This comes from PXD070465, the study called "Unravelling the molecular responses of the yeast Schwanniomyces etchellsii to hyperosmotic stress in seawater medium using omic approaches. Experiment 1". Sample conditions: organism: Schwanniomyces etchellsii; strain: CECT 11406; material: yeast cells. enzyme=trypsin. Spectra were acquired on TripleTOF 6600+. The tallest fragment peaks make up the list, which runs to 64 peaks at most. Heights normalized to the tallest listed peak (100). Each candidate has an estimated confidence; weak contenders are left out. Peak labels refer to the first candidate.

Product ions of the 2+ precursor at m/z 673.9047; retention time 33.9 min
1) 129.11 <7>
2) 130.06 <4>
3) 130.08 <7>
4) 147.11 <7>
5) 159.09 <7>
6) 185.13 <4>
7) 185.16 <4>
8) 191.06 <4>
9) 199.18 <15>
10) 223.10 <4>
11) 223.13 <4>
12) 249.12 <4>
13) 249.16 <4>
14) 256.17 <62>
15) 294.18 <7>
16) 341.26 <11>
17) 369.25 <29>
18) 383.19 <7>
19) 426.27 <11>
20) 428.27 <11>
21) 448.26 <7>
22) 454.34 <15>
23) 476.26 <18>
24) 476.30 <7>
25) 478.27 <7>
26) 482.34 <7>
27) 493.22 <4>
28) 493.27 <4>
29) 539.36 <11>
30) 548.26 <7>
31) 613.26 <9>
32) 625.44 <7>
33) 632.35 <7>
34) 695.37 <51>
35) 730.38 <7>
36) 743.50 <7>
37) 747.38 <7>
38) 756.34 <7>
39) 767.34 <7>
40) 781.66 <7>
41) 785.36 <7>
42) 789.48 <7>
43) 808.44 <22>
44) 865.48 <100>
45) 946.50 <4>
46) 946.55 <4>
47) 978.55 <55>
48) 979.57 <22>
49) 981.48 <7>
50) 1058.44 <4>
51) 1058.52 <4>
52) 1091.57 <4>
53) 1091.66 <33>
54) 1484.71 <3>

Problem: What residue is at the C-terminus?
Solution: Lysine (K)

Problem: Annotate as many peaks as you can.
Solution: y1 at 147.11, int AI at 185.13, b3 at 256.17, y2 at 294.18, a4 at 341.26, b4 at 369.25, y4-H2O at 476.30, b6 at 539.36, y7 at 695.37, y8 at 808.44, y9 at 865.48, y10 at 978.55, y11 at 1091.66

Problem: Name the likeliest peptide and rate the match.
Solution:
1. AAILLGLGSGSLFK	very high

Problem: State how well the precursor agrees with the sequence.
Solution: -1.6 ppm, based on a calculated m/z of 673.9057.

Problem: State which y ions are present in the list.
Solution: y1, y2, y7, y8, y9, y10 and y11.

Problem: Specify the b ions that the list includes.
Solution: b3, b4 and b6.